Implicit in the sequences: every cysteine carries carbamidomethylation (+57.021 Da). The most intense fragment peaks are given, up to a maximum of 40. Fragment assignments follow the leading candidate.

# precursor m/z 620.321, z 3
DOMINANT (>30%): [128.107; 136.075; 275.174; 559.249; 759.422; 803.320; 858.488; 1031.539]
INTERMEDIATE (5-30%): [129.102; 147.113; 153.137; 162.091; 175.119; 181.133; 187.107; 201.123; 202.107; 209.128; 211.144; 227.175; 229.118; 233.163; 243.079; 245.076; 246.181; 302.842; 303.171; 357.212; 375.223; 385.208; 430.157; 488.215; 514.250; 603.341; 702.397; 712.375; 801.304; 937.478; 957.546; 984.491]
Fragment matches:
- y1-H2O, 129.10
- y1, 147.11
- int. SI, 201.12
- int. DL, 229.12
- b2-H2O, 243.08
- int. ED, 245.08
- y2, 246.18
- y3-H2O, 357.21
- y3, 375.22
- int. VGDL, 385.21
- int. NAED, 430.16
- b4, 488.22
- b5, 559.25
- y6, 702.40
- y7, 759.42
- b7, 803.32
- y8, 858.49
- y9, 957.55
Potential peptides:
1. (+26.02)-M(+15.99)SINAEDVVVGDLVEVK [0.90]
PTMs: an acetaldehyde adduct on the N-terminus and oxidation on M1; Calculated monoisotopic mass: 1857.9394 Da; Matched intensity: 53%; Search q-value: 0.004; Species: Mus musculus; Measured neutral mass: 1857.941 Da

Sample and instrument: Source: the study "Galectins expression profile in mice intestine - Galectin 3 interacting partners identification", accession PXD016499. Organism: Mus musculus. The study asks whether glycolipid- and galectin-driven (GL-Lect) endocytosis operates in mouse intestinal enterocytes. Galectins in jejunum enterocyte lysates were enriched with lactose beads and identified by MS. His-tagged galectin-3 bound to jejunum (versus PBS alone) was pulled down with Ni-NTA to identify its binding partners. Conditions of this sample: strain: C57BL/6; material: jejunum enterocytes. Protease for the digest: trypsin. The fragmentation method was HCD.